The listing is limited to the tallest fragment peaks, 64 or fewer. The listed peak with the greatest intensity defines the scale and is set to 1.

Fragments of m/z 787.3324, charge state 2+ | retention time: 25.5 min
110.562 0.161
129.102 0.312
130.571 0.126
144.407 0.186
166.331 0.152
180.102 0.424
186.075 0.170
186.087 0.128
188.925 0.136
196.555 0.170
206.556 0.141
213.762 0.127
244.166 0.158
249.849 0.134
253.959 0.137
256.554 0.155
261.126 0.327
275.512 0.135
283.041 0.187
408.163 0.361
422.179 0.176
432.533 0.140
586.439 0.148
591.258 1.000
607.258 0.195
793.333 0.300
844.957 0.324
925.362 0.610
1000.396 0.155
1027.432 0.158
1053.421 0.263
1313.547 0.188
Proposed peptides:
#1 LM[Oxidation]M[Oxidation]LQSC[Carbamidomethyl]AGQSC[Carbamidomethyl]R, 0.99
Molecular formula: C59H104N20O22S4; Theoretical neutral mass: 1572.6517 Da; Error: -0.9 ppm; Share of listed intensity explained: 28%; Cleavages seen: 6 of 12; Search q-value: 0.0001; Protein match: N-acetylglucosamine-6-sulfatase (GNS, A0A671XAC5); Position in protein: 498-510; Order not fixed by the main ion series: L1-M2, S6-A8, G9-Q10, S11-R13
Peaks accounted for:
  261.13 b2
  408.16 b3
  422.18 y3
  607.26 y5
  925.36 y8
  1053.42 y9
  1313.55 y11

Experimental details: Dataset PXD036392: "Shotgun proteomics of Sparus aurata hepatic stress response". Source species: Sparus aurata. Recorded for this sample: material: liver; trial: overcrowding; time: 54 days. Peptides were produced with trypsin as the protease. Mass spectrometer: Q Exactive.